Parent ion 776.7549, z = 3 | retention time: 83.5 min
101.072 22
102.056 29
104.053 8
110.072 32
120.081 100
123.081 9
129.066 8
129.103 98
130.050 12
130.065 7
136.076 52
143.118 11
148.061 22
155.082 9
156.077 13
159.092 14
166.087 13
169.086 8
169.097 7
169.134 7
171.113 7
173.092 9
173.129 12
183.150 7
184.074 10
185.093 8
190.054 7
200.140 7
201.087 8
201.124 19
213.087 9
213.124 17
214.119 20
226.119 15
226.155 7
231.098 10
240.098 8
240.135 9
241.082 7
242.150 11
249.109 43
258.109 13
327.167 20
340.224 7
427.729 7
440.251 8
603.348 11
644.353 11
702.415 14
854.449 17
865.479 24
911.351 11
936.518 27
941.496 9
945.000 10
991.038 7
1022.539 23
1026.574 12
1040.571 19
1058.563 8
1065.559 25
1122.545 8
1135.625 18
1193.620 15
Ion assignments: 148.061 [y(1)], 249.109 [y(2)], 603.348 [y(5)], 702.415 [y(6)], 865.479 [y(7)], 936.518 [y(8)], 1065.559 [y(9)], 1193.620 [y(10)], 945.000 [y(17)++], 1058.563 [y(19)++], 213.124 [b(2)], 327.167 [b(3)], 440.251 [b(4)], 854.449 [b(8)], 427.729 [b(8)++], 1022.539 [b(10)], 1135.625 [b(11)], 941.496 [b(17)++], 991.038 [b(18)++], 1040.571 [b(19)++], 130.050 [y(1)-H2O], 231.098 [y(2)-H2O], 226.119 [int GPA], 101.072 [Q immonium], 102.056 [E immonium], 136.076 [Y immonium]
Proposed sequence: [Acetyl]-AVNLSRNGPALQEAYVRVVTE (prob. 0.99)
Mods: acetylation on the N-terminus; Chemical formula: C101H166N30O33; Calculated mass: 2327.2234 Da; Matched intensity: 46%; Bonds covered: 15 of 20; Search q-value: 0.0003; From protein: Drebrin-like protein (Dbnl, Q62418); Residues: 2-22; Species: Mus musculus; Residues whose order the peaks leave open: A1-V2, S5-G8, P9-A10

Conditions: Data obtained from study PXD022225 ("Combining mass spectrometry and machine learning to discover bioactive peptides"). Derived from Mus musculus. Peptidome map of seven metabolically active mouse tissues (liver, muscle, ileum, brain, pancreas, epididymal and subcutaneous fat) from four diabetes-research mouse groups: leptin receptor-deficient db/db versus db/+ on C57BL/KS, and C57BL/6J on low-fat versus high-fat diet, with 12 animals per group. The data were used to train a machine learning model that ranks candidate bioactive peptides, some of which were then tested for function. Conditions of this sample: material: brain; strain: C57BL/KS; genotype: Lepr db/+; health: lean control; time: age 15 weeks. The peptides were analyzed without enzymatic digestion. Precursors were fragmented using HCD.